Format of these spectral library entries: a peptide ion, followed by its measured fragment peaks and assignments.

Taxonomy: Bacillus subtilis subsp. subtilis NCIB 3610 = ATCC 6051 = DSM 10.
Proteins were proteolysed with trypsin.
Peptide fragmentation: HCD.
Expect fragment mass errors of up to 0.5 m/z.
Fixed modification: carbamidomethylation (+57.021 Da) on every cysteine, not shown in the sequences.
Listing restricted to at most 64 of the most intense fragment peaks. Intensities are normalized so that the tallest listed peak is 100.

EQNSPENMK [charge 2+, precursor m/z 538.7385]
202.11	8	?
203.10	4	?
211.07	6	?
212.14	11	?
212.93	6	?
223.12	9	?
226.11	4	?
227.19	6	?
230.23	5	a2
240.09	46	b2-H2O
241.13	13	?
242.90	4	?
258.17	19	b2
278.18	18	y2
296.15	6	?
308.87	5	?
310.19	6	?
314.18	4	?
337.15	8	?
341.07	16	?
354.09	15	b3-H2O
355.18	6	?
375.05	7	?
379.00	14	?
392.22	25	y3
393.16	7	y3 isotope
396.15	12	?
401.59	19	?
406.08	4	?
413.09	5	?
423.07	9	?
424.43	12	?
428.14	5	?
441.14	13	b4-H2O
442.23	4	?
456.41	6	?
465.16	4	?
466.08	4	?
468.10	4	?
472.14	9	?
474.98	5	?
476.13	6	?
477.18	4	?
486.03	8	?
492.71	5	?
494.04	6	?
495.02	7	?
499.47	11	?
502.92	8	?
503.90	8	?
512.49	7	?
520.39	6	?
521.53	46	y4
530.14	19	?
559.17	5	?
600.99	5	?
618.25	100	y5
619.24	24	y5 isotope
688.14	5	?
705.20	20	y6
706.13	9	y6 isotope
802.35	13	y7-NH3
819.22	44	y7
820.25	16	y7 isotope
Estimated probability: 99%